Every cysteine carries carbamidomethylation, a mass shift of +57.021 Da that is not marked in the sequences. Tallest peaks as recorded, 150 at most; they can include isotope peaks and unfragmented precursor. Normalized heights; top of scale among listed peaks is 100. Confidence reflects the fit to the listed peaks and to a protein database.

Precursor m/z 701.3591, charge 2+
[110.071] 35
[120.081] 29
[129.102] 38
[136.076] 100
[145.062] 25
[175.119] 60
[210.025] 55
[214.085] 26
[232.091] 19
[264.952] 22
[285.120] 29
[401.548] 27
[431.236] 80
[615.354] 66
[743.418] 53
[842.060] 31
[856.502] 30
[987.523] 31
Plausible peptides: {"SGSAQDLQAIAQGR": 0.99}
Modified residues: none
Formula: C56H96N20O22
Taxon: Synechococcus elongatus
Residues the ladder does not order: S1-G2, A4-D6, A9-I10, A11-G13
Assignments:
m/z 145.062: b_2
m/z 175.119: y_1
m/z 214.085: b_3-H2O
m/z 232.091: b_3
m/z 285.120: b_4-H2O
m/z 431.236: y_4
m/z 615.354: y_6
m/z 743.418: y_7
m/z 856.502: y_8

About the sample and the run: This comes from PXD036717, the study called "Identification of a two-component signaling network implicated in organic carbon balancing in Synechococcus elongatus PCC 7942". This sample is of Synechococcus elongatus PCC 7942 = FACHB-805 origin. Experimental condition: strain: PCC 7942; material: cells; genotype: sucrose export strain (CscB-SPS); extract: streptavidin-enriched biotinylated proteins; comparison: NblS-APEX2 bait versus parent strain without fusion. Enzyme: trypsin. The measurements were made on Q Exactive. These are deconvoluted peaks, so an ion of higher charge, the precursor included, can appear at its 1+ m/z.